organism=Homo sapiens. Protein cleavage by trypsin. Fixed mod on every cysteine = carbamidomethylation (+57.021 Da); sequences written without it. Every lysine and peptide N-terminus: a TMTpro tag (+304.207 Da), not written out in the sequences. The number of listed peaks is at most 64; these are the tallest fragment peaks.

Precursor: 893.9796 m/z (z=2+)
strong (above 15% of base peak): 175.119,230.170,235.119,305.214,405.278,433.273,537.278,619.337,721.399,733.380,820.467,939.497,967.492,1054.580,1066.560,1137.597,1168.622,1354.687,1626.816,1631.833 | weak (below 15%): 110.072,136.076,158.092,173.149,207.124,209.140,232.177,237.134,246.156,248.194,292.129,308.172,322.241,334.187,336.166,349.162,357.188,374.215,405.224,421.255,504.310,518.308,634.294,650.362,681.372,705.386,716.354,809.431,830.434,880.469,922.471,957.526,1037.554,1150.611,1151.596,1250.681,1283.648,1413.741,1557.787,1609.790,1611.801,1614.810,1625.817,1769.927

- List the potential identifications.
  QADNPHVALYQAR [0.99]

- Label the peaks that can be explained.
  110.072 [Imm-H]; 136.076 [Imm-Y]; 158.092 [y1-NH3]; 175.119 [y1]; 207.124 [internal PH-CO]; 209.140 [internal HV-CO]; 235.119 [internal PH]; 237.134 [internal HV]; 246.156 [y2]; 292.129 [internal YQ]; 305.214 [tag ion]; 308.172 [internal HVA]; 334.187 [internal PHV]; 349.162 [internal NPH]; 357.188 [y3-NH3]; 374.215 [y3]; 405.224 [internal PHVA]; 405.278 [a1]; 421.255 [internal HVAL]; 433.273 [b1]; 504.310 [b2]; 518.308 [internal PHVAL]; 537.278 [y4]; 619.337 [b3]; 650.362 [y5]; 681.372 [internal PHVALY]; 705.386 [a4]; 716.354 [b4-NH3]; 721.399 [y6]; 733.380 [b4]; 820.467 [y7]; 830.434 [b5]; 939.497 [a6]; 957.526 [y8]; 967.492 [b6]; 1037.554 [y9-NH3]; 1054.580 [y9]; 1066.560 [b7]; 1137.597 [b8]; 1151.596 [y10-NH3]; 1168.622 [y10]; 1250.681 [b9]; 1283.648 [y11]; 1354.687 [y12]; 1413.741 [b10]

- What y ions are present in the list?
  y1, y2, y3, y4, y5, y6, y7, y8, y9, y10, y11 and y12.

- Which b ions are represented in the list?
  b1, b2, b3, b4, b5, b6, b7, b8, b9 and b10.

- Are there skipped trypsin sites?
  Missed sites: 0.